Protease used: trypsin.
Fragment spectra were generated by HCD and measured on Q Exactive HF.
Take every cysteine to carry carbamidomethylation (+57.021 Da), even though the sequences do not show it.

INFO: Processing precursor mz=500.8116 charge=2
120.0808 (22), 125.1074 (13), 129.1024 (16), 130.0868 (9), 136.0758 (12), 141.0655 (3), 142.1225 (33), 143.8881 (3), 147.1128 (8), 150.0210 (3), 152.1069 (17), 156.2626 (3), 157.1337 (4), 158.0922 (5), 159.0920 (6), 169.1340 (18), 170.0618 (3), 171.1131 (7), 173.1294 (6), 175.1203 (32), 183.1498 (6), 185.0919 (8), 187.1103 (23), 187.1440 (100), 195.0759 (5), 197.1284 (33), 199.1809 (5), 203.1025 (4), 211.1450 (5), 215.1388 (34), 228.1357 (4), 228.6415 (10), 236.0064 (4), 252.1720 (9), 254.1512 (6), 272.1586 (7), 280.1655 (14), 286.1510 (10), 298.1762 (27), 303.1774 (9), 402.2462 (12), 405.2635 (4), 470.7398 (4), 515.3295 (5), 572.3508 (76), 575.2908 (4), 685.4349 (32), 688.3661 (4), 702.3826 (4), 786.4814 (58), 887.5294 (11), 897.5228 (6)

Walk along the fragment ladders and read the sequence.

In neutral form, the 2+ precursor at m/z 500.8116 has a mass of 999.609 Da.

y ions, from the C-terminus, starting at water plus a proton (19.018):
y1 175.1203: +156.1025 = R
y2 303.1774: +128.0571 = Q
y3 402.2462: +99.0688 = V
y4 515.3295: +113.0833 = L/I
y5 572.3508: +57.0213 = G
y6 685.4349: +113.0841 = L/I
y7 786.4814: +101.0465 = T
y8 887.5294: +101.0480 = T
End of the y ladder to MH+: 113.09 = L/I

The peptide comes out as LTTLGLVQR, calculated mass 999.608 Da. These steps cannot tell L from I.

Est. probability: 99%
Assigned peaks: y1-NH3 = 158.0922, internal LG = 171.1131, y1 = 175.1203, internal TT-H2O = 185.0919, a2 = 187.1440, b2-H2O = 197.1284, internal TT = 203.1025, b2 = 215.1388, internal VQ = 228.1357, internal TLG-H2O = 254.1512, internal TLG = 272.1586, y2-NH3 = 286.1510, b3-H2O = 298.1762, y2 = 303.1774, y3 = 402.2462, y4 = 515.3295, y5 = 572.3508, y6 = 685.4349, y7 = 786.4814, y8 = 887.5294